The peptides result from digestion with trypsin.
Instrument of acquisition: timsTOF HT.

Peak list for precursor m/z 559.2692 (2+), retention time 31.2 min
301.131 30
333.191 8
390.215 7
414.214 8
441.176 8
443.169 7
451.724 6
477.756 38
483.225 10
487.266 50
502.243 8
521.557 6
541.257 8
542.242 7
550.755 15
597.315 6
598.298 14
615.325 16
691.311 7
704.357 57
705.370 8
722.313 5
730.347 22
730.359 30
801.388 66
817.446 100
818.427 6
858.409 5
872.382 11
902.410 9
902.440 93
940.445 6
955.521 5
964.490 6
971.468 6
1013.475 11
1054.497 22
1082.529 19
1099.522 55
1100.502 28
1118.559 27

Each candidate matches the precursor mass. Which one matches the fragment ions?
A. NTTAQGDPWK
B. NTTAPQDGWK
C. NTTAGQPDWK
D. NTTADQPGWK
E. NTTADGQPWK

Option D. A count of matched b and y ions gives 6 for A, 7 for B, 6 for C, 9 for D and 7 for E.

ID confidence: confident, 99%
Peaks accounted for:
y2	333.19
y3	390.22
y8²⁺	451.72
y4	487.27
y9²⁺	502.24
parent-NH3²⁺	550.76
y5-NH3	598.30
y5	615.33
y6	730.35
y7	801.39
y8	902.44